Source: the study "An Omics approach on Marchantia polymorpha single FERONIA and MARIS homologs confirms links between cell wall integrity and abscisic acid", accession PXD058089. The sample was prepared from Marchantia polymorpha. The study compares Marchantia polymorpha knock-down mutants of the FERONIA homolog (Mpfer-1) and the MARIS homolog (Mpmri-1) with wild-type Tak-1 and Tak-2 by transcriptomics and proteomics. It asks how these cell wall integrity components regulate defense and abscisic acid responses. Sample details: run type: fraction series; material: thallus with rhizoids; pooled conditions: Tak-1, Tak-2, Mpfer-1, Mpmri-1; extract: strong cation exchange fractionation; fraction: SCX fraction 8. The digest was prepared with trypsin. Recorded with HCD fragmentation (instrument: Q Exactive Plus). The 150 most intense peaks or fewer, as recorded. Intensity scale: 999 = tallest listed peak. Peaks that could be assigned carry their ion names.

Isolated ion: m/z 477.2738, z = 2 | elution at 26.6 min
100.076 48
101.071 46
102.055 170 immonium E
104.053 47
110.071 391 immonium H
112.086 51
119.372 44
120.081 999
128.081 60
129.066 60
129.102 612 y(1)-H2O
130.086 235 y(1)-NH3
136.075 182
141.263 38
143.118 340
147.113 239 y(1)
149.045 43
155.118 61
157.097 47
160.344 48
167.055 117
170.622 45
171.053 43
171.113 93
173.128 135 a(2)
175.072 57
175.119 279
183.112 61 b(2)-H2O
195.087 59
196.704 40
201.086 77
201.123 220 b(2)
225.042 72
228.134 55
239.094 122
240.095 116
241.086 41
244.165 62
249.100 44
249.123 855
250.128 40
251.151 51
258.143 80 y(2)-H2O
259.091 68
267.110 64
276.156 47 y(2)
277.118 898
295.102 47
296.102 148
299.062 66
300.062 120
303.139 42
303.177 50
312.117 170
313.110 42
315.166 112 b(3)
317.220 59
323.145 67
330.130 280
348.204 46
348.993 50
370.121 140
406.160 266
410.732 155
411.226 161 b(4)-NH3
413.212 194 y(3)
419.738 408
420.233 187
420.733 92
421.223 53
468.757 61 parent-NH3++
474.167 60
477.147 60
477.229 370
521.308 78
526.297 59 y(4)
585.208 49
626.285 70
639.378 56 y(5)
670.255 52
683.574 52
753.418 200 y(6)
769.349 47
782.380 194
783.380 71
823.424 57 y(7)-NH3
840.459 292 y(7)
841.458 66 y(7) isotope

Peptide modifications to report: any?
Nope.

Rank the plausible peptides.
LSNLIHEK [99%]

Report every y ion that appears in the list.
y1, y2, y3, y4, y5, y6 and y7.

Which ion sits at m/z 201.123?
m/z 201.123: b(2), the first 2 residues (LS), charge 1+.